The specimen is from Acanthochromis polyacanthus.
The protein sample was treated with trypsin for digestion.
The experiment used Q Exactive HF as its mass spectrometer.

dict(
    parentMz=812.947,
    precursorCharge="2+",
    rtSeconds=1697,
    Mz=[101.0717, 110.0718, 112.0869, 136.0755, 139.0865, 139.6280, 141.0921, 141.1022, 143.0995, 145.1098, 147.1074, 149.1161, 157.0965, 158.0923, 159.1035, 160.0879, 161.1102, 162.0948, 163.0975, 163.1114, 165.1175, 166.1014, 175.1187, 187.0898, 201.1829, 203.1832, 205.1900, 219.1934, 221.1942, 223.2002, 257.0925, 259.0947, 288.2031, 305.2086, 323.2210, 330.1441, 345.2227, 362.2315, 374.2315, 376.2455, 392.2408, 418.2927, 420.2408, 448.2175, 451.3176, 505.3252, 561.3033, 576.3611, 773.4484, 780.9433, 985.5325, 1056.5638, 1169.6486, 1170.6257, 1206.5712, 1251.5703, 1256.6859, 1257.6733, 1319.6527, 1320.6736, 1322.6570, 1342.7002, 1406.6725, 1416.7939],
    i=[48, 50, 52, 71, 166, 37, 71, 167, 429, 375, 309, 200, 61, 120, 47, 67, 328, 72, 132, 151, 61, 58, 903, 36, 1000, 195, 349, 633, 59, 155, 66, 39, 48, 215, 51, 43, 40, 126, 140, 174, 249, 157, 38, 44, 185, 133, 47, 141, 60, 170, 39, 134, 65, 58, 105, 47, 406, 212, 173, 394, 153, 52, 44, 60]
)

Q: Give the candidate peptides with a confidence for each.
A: (+304.21)-SLAM(+15.99)ELVLTGDR [99%]

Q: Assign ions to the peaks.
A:
112.0869	imm(R-NH3)
158.0923	y1-NH3
175.1187	y1
305.2086	whole tag
330.1441	y3-NH3
392.2408	b1
448.2175	y4
505.3252	b2
561.3033	y5
576.3611	b3
773.4484	y7
780.9433	prec-CH4SO^2+
985.5325	y9-CH4SO
1056.5638	y10-CH4SO
1169.6486	y11-CH4SO

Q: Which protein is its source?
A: Enoyl-CoA hydratase, mitochondrial (A0A3Q1EFF0), residues 187 to 198.

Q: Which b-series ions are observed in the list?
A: b1, b2 and b3.

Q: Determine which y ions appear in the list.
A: y1, y4, y5 and y7.

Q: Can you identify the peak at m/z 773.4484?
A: Peak at m/z 773.4484, assigned y7: the last 7 residues (LVLTGDR), charge 1+.